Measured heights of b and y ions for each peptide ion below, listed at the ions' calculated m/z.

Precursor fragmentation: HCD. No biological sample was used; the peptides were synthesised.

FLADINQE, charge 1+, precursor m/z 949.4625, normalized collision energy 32
261.160 / 66 (b2);
276.119 / 13 (y2);
332.197 / 15 (b3);
390.162 / 24 (y3);
447.224 / 100 (b4);
560.308 / 13 (b5);
618.273 / 4 (y5);
674.351 / 10 (b6);
802.394 / 5 (y7)

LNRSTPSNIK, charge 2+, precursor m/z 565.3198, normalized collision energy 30
147.113 / 49 (y1);
228.134 / 3 (b2);
260.197 / 18 (y2);
335.188 / 1 (b6²⁺);
374.240 / 6 (y3);
378.704 / 1 (b7²⁺);
384.235 / 7 (b3);
435.725 / 20 (b8²⁺);
451.756 / 3 (y8²⁺);
461.272 / 2 (y4);
471.267 / 1 (b4);
492.267 / 10 (b9²⁺);
508.778 / 3 (y9²⁺);
558.325 / 14 (y5);
572.315 / 28 (b5);
659.372 / 3 (y6);
746.404 / 6 (y7);
756.400 / 18 (b7);
870.443 / 100 (b8);
983.527 / 40 (b9);
1016.548 / 1 (y9)

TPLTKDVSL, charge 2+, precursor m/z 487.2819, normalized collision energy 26
132.102 / 18 (y1);
199.108 / 18 (b2);
219.134 / 23 (y2);
312.192 / 8 (b3);
378.219 / 2 (b7²⁺);
388.232 / 4 (y7²⁺);
413.239 / 5 (b4);
421.735 / 7 (b8²⁺);
436.758 / 100 (y8²⁺);
541.334 / 1 (b5);
561.324 / 8 (y5);
656.361 / 4 (b6);
662.372 / 30 (y6);
755.430 / 14 (b7);
775.456 / 31 (y7);
842.462 / 13 (b8);
872.509 / 7 (y8)

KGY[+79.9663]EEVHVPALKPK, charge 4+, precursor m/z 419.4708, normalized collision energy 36
147.113 / 37 (y1);
186.124 / 4 (b2);
244.166 / 100 (y2);
297.192 / 6 (y8³⁺);
327.221 / 6 (y6²⁺);
372.261 / 24 (y3);
429.153 / 21 (b3);
462.187 / 92 (b7²⁺);
485.345 / 10 (y4);
511.721 / 15 (b8²⁺);
556.382 / 6 (y5);
558.196 / 7 (b4);
653.434 / 28 (y6);
687.239 / 18 (b5);
786.307 / 54 (b6);
923.366 / 14 (b7);
1022.434 / 7 (b8)

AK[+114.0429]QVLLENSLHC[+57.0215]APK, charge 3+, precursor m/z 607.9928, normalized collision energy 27
147.113 / 8 (y1);
244.166 / 30 (y2);
306.650 / 5 (y5²⁺);
314.182 / 38 (b2);
315.203 / 8 (y3);
384.242 / 4 (b6²⁺);
406.708 / 8 (y7²⁺);
442.241 / 26 (b3);
463.729 / 14 (y8²⁺);
475.233 / 18 (y4);
528.251 / 13 (y9²⁺);
541.309 / 21 (b4);
549.301 / 11 (b9²⁺);
584.793 / 25 (y10²⁺);
612.292 / 40 (y5);
641.335 / 41 (y11²⁺);
654.393 / 26 (b5);
690.869 / 55 (y12²⁺);
725.376 / 13 (y6);
754.898 / 100 (y13²⁺);
767.477 / 15 (b6);
789.906 / 9 (b13²⁺);
812.408 / 22 (y7);
875.967 / 6 (y14²⁺);
896.520 / 11 (b7);
926.451 / 31 (y8);
1055.494 / 33 (y9);
1168.578 / 18 (y10);
1281.662 / 10 (y11)

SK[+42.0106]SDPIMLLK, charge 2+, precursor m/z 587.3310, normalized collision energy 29
147.113 / 10 (y1);
258.145 / 51 (b2);
260.197 / 10 (y2);
345.177 / 12 (b3);
373.281 / 8 (y3);
460.204 / 5 (b4);
504.321 / 8 (y4);
543.815 / 8 (y9²⁺);
670.341 / 2 (b6);
714.458 / 43 (y6);
801.381 / 3 (b7);
829.485 / 16 (y7);
914.465 / 3 (b8);
916.517 / 100 (y8)

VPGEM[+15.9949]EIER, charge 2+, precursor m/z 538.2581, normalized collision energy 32
175.119 / 3 (y1);
197.128 / 2 (b2);
304.162 / 1 (y2);
417.246 / 2 (y3);
488.724 / 100 (y8²⁺);
546.288 / 2 (y4);
693.324 / 2 (y5);
822.366 / 1 (y6);
879.388 / 10 (y7);
976.440 / 3 (y8)

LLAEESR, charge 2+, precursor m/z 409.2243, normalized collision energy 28
175.119 / 4 (y1);
227.175 / 16 (b2);
262.151 / 9 (y2);
298.213 / 1 (b3);
352.682 / 2 (y6²⁺);
391.194 / 7 (y3);
520.236 / 12 (y4);
591.273 / 100 (y5);
704.357 / 26 (y6)

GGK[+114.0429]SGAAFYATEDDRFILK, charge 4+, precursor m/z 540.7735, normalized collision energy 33
115.050 / 6 (b2);
147.113 / 34 (y1);
260.197 / 25 (y2);
357.188 / 13 (b3);
396.242 / 12 (y6²⁺);
444.220 / 6 (b4);
457.570 / 4 (y11³⁺);
518.277 / 12 (y8²⁺);
568.801 / 52 (y9²⁺);
572.279 / 29 (b6);
604.320 / 100 (y10²⁺);
643.316 / 64 (b7);
685.851 / 90 (y11²⁺);
759.385 / 23 (y12²⁺);
790.384 / 34 (b8);
794.904 / 9 (y13²⁺);
902.449 / 5 (y16²⁺);
906.504 / 9 (y7);
1035.547 / 9 (y8);
1136.595 / 16 (y9);
1207.632 / 11 (y10)

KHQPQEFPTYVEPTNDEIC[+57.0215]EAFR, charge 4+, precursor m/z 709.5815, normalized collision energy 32
175.119 / 32 (y1);
266.161 / 5 (b2);
322.187 / 32 (y2);
341.652 / 16 (y5²⁺);
374.690 / 4 (b6²⁺);
393.224 / 20 (y3);
394.220 / 16 (b3);
398.195 / 7 (y6²⁺);
448.225 / 12 (b7²⁺);
496.751 / 4 (b8²⁺);
522.267 / 30 (y4);
547.275 / 11 (b9²⁺);
619.331 / 5 (b5);
628.807 / 27 (b10²⁺);
676.301 / 13 (y11²⁺);
678.341 / 27 (b11²⁺);
682.298 / 100 (y5);
742.862 / 25 (b12²⁺);
748.374 / 10 (b6);
795.382 / 40 (y6);
895.442 / 17 (b7);
924.424 / 16 (y7);
956.447 / 5 (b16²⁺);
1020.969 / 6 (b17²⁺);
1039.451 / 8 (y8);
1153.494 / 9 (y9);
1256.606 / 5 (b10);
1351.595 / 3 (y11)

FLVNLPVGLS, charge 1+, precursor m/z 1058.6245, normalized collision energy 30
261.160 / 29 (b2);
276.155 / 3 (y3);
360.228 / 10 (b3);
472.277 / 100 (y5);
474.271 / 28 (b4);
585.361 / 14 (y6);
587.355 / 27 (b5);
684.408 / 4 (b6);
699.404 / 1 (y7);
783.476 / 3 (b7);
840.498 / 5 (b8);
953.582 / 4 (b9)

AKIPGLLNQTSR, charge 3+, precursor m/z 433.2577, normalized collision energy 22
175.119 / 3 (y1);
200.139 / 22 (b2);
246.132 / 4 (y4²⁺);
262.151 / 12 (y2);
290.694 / 5 (b6²⁺);
303.154 / 20 (y5²⁺);
313.223 / 20 (b3);
347.237 / 13 (b7²⁺);
359.696 / 15 (y6²⁺);
363.199 / 40 (y3);
404.258 / 8 (b8²⁺);
410.276 / 2 (b4);
416.238 / 2 (y7²⁺);
444.749 / 2 (y8²⁺);
467.298 / 21 (b5);
468.287 / 9 (b9²⁺);
491.257 / 40 (y4);
493.275 / 56 (y9²⁺);
549.817 / 14 (y10²⁺);
580.382 / 100 (b6);
605.300 / 88 (y5);
613.864 / 2 (y11²⁺);
693.466 / 19 (b7);
718.384 / 10 (y6);
807.509 / 4 (b8);
888.490 / 2 (y8)

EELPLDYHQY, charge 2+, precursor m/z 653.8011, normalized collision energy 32
182.081 / 2 (y1);
259.092 / 100 (b2);
310.140 / 8 (y2);
372.177 / 6 (b3);
447.199 / 31 (y3);
468.217 / 63 (y7²⁺);
524.759 / 7 (y8²⁺);
610.262 / 21 (y4);
725.289 / 29 (y5);
838.373 / 22 (y6);
935.426 / 92 (y7);
1048.510 / 8 (y8)